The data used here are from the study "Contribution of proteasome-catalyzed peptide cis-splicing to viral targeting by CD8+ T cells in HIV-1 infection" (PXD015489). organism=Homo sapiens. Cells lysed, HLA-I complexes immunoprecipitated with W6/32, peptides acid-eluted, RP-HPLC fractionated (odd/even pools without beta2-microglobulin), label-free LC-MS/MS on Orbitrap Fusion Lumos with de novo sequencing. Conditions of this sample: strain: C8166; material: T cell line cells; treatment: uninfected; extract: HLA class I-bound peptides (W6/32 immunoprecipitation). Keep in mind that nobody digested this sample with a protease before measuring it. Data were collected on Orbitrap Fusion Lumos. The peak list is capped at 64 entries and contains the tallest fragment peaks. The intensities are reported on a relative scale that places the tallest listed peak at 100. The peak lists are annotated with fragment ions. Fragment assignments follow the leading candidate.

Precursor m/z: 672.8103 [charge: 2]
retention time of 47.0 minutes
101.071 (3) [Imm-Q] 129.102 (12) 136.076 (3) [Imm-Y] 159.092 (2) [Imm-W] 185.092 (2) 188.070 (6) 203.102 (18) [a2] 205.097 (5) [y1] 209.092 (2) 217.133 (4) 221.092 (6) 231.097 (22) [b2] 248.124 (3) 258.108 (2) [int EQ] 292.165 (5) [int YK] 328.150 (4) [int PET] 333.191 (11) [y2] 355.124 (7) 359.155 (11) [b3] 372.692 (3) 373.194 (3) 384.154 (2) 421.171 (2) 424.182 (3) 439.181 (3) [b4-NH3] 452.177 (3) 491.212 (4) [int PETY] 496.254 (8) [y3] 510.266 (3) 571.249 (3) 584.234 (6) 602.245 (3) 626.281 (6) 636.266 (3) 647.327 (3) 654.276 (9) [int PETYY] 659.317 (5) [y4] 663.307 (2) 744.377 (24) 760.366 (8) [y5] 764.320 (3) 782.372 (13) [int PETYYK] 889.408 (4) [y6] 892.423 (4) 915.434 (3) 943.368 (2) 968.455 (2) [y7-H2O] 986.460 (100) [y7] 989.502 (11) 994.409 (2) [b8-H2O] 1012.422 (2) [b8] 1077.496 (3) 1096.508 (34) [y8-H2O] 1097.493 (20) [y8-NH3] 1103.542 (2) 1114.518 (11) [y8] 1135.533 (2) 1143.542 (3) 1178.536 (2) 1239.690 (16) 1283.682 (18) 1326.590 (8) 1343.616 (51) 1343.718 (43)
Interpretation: TEQPETYYKW - very strong
Modifications: none
Share of listed intensity explained: 53%
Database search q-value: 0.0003
Source protein: Integrator complex subunit 1 (INTS1, Q8N201)
Protein positions: 618-627
Taxon: Homo sapiens
Neutral mass: 1343.606 Da
Stretches of unproven order: T1-E2